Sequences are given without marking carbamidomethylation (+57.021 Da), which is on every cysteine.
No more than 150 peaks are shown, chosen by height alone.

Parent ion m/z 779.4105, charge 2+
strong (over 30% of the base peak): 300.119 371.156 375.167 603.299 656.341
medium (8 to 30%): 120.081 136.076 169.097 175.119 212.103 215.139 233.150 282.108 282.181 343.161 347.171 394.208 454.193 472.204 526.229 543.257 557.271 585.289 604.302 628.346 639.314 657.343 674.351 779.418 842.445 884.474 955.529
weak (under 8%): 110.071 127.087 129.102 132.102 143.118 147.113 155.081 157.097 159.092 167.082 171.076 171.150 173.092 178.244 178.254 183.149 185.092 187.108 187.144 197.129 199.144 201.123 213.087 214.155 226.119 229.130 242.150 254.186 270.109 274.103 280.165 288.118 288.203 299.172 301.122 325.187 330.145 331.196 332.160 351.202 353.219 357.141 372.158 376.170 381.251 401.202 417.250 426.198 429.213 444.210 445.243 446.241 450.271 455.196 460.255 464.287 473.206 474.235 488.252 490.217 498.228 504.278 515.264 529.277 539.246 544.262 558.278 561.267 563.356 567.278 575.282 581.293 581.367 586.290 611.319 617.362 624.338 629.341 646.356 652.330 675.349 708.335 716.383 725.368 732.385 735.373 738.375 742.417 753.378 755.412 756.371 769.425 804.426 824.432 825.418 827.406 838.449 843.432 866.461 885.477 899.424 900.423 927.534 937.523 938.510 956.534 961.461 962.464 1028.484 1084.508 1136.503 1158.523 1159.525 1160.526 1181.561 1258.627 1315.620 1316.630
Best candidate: VSLPNYPAIPSDATL (confidence 90%)
PTMs: none
Elemental formula: C71H112N16O23
Calculated mass: 1556.8086 Da
Bond coverage: 7 of 14
Protein's organism: Homo sapiens
Cleavage: one end was not made by the enzyme
Order taken from the database: V1-S2, P4-Y6, P7-A8, P10-A13
Marked peaks:
132.102  y1
233.150  y2
603.299  y6
716.383  y7
884.474  y9
1258.627  y12
187.108  b2
674.351  b6
842.445  b8
955.529  b9
215.139  y2-18
401.202  y4-18
585.289  y6-18
866.461  y9-18
169.097  b2-18
282.181  b3-18
656.341  b6-18
824.432  b8-18
825.418  b8-17
937.523  b9-18
646.356  a6
927.534  a9
270.109  internal-DAT-18
274.103  internal-SDA
282.108  internal-PSD-18
288.118  internal-DAT
300.119  internal-PSD
325.187  internal-LPN
332.160  internal-YPA
371.156  internal-PSDA
375.167  internal-PNY
445.243  internal-YPAI
472.204  internal-PSDAT
488.252  internal-LPNY
543.257  internal-PNYPA
581.293  internal-PAIPSD
136.076  Imm-Y
301.122  internal-PSD isotope
372.158  internal-PSDA isotope
376.170  internal-PNY isotope
473.206  internal-PSDAT isotope
544.262  internal-PNYPA isotope
586.290  y6-18 isotope
604.302  y6 isotope
657.343  b6-18 isotope
675.349  b6 isotope
885.477  y9 isotope
956.534  b9 isotope

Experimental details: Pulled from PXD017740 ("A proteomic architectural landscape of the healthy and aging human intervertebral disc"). The sample material stems from Homo sapiens. Conditions of this sample: material: intervertebral disc; extract: 4M guanidine hydrochloride extract, tryptic peptides; fraction: high pH reversed-phase fraction 2. Digestion of the proteins employed trypsin. Which instrument and fragmentation? Orbitrap Fusion Lumos and HCD.